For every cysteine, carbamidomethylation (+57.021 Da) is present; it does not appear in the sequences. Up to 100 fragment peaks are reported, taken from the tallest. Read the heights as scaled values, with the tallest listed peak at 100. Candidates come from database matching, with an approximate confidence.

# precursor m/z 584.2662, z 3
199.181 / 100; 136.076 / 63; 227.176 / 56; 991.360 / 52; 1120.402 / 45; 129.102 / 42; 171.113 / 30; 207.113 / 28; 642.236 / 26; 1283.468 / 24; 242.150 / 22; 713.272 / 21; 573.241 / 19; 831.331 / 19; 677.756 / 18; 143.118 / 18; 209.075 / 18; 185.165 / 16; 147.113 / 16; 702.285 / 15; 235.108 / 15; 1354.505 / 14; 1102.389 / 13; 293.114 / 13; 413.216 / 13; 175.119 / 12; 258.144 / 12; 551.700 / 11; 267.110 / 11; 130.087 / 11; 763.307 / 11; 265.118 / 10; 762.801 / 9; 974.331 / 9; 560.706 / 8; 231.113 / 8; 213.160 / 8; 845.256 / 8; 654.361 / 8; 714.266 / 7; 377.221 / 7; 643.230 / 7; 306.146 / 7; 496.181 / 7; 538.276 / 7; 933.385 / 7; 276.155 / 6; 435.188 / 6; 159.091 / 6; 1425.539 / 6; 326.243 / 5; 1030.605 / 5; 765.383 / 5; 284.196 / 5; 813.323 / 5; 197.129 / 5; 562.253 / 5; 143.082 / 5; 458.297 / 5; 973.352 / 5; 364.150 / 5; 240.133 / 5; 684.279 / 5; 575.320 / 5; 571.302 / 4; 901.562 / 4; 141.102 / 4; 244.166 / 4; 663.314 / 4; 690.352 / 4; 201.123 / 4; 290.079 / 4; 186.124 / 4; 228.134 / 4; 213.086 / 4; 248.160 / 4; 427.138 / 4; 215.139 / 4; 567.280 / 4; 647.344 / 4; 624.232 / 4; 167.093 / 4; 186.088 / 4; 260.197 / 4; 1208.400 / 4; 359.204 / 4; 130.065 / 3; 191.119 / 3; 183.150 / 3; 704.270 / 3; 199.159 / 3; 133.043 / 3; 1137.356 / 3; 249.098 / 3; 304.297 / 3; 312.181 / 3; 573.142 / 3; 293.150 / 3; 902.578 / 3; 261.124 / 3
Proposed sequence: LLVAAYECEECHEK, 99%
Formula: C74H115N19O26S2; Calculated monoisotopic mass: 1749.7702 Da; Explained intensity: 78%; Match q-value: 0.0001; Precursor neutral mass: 1749.777 Da
Fragment matches:
m/z 129.102: y1-H2O
m/z 130.087: y1-NH3
m/z 133.043: imm C(cam)
m/z 136.076: imm Y
m/z 143.082: int. AA
m/z 143.118: int. VA-CO
m/z 147.113: y1
m/z 171.113: int. VA
m/z 185.165: int. LV-CO
m/z 199.181: a2
m/z 207.113: y3^2+
m/z 213.160: int. LV
m/z 227.176: b2
m/z 235.108: int. AY
m/z 242.150: int. VAA
m/z 249.098: int. HE-H2O
m/z 258.144: y2-H2O
m/z 265.118: int. YE-CO
m/z 267.110: int. HE
m/z 276.155: y2
m/z 284.196: int. LVA
m/z 290.079: int. EC
m/z 293.114: int. YE
m/z 306.146: int. AAY
m/z 326.243: b3
m/z 364.150: int. AYE
m/z 413.216: y3
m/z 427.138: int. ECH
m/z 435.188: int. AAYE
m/z 496.181: y7^2+
m/z 551.700: y8-H2O^2+
m/z 560.706: y8^2+
m/z 573.241: y4
m/z 642.236: y9^2+
m/z 677.756: y10^2+
m/z 684.279: y5-H2O
m/z 702.285: y5
m/z 704.270: y11-H2O^2+
m/z 713.272: y11^2+
m/z 762.801: y12^2+
m/z 763.307: y12^2+ isotope
m/z 813.323: y6-H2O
m/z 831.331: y6
m/z 973.352: y7-H2O
m/z 974.331: y7-NH3
m/z 991.360: y7
m/z 1102.389: y8-H2O
m/z 1120.402: y8
m/z 1283.468: y9
m/z 1354.505: y10
m/z 1425.539: y11

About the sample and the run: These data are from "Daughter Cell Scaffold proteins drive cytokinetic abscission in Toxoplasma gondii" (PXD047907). Species: Toxoplasma gondii GT1. Digestion was done with trypsin. Mass spectrometer used: Q Exactive.